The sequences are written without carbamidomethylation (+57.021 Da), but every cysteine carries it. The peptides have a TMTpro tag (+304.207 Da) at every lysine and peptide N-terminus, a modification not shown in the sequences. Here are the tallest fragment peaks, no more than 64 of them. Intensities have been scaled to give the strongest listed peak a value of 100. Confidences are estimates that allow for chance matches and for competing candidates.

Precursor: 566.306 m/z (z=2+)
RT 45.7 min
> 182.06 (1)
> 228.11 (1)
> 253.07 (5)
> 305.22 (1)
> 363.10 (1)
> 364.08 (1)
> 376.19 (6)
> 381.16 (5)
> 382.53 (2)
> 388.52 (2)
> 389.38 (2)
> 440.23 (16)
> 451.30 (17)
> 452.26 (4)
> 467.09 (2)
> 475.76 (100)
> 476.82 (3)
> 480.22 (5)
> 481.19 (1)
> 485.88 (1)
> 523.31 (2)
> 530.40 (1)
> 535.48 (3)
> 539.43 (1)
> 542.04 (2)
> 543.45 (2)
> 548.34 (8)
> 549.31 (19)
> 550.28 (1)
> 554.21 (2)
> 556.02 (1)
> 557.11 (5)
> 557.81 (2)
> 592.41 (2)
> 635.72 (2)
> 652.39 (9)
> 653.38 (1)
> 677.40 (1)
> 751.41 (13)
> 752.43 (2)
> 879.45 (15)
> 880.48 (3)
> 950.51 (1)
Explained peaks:
* 182.06 = y_1
* 253.07 = y_2
* 381.16 = y_3
* 452.26 = b_1
* 480.22 = y_4
* 481.19 = y_4 13C
* 652.39 = b_3
* 653.38 = b_3 13C
* 751.41 = b_4
* 752.43 = b_4 13C
* 879.45 = b_5
* 880.48 = b_5 13C
* 950.51 = b_6
Top hit: M[Oxidation]TVVQAY
Confidence in the match: confident
Formula: C44[13C]7H83N9[15N]2O15S
Explained intensity: 24%
Bonds covered: 5 of 6
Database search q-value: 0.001
Observed mass: 1130.597 Da

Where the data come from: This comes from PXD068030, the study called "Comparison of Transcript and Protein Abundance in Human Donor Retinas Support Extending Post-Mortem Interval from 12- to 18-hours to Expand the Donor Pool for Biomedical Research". Species: Homo sapiens. Sample details: material: retina (macular punch inferior to fovea); mixed in multiplex: post-mortem interval 12 h and 18 h, 7 donors; fraction: high pH fraction 20% acetonitrile. Protease: trypsin. Tandem mass spectra were obtained on Orbitrap Eclipse by means of CID fragmentation. MS2 resolution: low (0.5 m/z tolerance).